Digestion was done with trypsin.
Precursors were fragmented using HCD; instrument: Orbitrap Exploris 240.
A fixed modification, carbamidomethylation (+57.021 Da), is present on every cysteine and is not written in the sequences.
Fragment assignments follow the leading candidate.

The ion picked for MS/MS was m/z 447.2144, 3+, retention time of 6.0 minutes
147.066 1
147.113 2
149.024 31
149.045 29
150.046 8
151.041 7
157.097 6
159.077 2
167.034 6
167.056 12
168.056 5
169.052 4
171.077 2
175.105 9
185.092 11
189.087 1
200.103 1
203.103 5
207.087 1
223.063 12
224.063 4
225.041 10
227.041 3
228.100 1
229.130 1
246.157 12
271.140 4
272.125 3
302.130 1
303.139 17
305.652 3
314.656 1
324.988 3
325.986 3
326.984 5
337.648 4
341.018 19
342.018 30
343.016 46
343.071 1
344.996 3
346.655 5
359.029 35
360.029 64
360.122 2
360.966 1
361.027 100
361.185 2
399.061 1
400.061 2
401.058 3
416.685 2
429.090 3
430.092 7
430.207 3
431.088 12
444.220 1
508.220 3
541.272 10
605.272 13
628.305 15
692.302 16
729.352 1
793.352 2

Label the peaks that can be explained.
y2 +AR: 246.157
y3 +D: 361.185
y4 +M[Oxidation]: 508.220
y5 +P: 605.272
y5++: 303.139
y6 +S: 692.302
y6++: 346.655
y7 +T: 793.352
b2 +TT: 203.103
y2-NH3: 229.130
y4-CH4SO: 444.220
y5-CH4SO: 541.272
y5-CH4SO++: 271.140
y6-CH4SO: 628.305
y6-CH4SO++: 314.656
y6-H2O++: 337.648
y7-CH4SO: 729.352
b2-H2O: 185.092
b3-H2O: 272.125
a2: 175.105

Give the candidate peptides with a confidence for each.
TTSRTTSPM[Oxidation]DAR - near certain, 98%